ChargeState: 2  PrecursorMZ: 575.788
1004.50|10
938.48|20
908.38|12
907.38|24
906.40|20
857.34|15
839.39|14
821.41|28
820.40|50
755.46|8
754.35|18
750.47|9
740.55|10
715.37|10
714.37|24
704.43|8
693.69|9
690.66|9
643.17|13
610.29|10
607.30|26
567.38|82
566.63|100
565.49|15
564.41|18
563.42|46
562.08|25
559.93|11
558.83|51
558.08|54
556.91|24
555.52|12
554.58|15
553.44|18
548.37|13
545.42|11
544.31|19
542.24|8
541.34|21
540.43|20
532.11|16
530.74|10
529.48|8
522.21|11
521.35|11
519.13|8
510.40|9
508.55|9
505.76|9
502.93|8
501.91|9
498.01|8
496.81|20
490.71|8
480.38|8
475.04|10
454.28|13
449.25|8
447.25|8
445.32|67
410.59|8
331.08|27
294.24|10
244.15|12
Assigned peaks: 447.25 [y(3) +NWK]; 610.29 [y(4) +Y]; 820.40 [y(6) +PL]; 410.59 [y(6)^2]; 907.38 [y(7) +S]; 454.28 [y(7)^2]; 244.15 [b(2) +WG]; 331.08 [b(3) +S]; 541.34 [b(5) +PL]; 704.43 [b(6) +Y]; 1004.50 [b(8) +NW]; 445.32 [y(7)-18^2]; 566.63 [p-18^2]; 542.24 [b(5) isotope]; 821.41 [y(6) isotope]; 908.38 [y(7) isotope]
Potential peptides:
- WGSPLYNWK, 98%
Monoisotopic mass: 1149.5607 Da
Share of listed intensity explained: 33%
Backbone bonds with an ion: 5 of 8
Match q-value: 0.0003
Measured neutral mass: 1149.561 Da

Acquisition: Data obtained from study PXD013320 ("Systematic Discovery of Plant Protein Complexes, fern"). Sample species: Ceratopteris richardii. The sample: run type: fraction series; material: frond extract; extract: native extract, size exclusion chromatography. Protein digestion was performed with trypsin. Instrument = Orbitrap Fusion. Low-resolution MS/MS; allow 0.5 m/z on fragment masses.